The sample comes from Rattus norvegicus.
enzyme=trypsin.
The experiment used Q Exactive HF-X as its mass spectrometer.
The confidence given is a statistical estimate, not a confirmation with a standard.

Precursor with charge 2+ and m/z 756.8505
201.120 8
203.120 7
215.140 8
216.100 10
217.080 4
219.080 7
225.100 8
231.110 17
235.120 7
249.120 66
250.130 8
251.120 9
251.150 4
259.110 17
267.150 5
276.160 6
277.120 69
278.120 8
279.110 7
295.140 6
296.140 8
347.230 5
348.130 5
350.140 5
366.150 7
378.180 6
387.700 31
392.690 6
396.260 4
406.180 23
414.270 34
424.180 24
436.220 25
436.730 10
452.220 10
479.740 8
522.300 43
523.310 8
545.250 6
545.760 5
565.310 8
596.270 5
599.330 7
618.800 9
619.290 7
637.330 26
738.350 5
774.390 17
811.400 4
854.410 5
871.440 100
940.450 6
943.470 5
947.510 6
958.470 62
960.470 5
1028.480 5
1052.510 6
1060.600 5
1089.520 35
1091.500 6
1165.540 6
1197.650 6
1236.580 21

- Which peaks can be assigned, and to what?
  m/z 522.300: y(4)
m/z 637.330: y(5)
m/z 774.390: y(6)
m/z 387.700: y(6)++
m/z 871.440: y(7)
m/z 436.220: y(7)++
m/z 958.470: y(8)
m/z 479.740: y(8)++
m/z 1089.520: y(9)
m/z 1236.580: y(10)
m/z 618.800: y(10)++
m/z 277.120: b(2)
m/z 424.180: b(3)
m/z 854.410: y(7)-NH3
m/z 940.450: y(8)-H2O
m/z 259.110: b(2)-H2O
m/z 406.180: b(3)-H2O
m/z 249.120: a(2)
m/z 219.080: int MS
m/z 235.120: int PH
m/z 366.150: int FMS

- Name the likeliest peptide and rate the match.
  EFFMSPHDFVTR (0.99)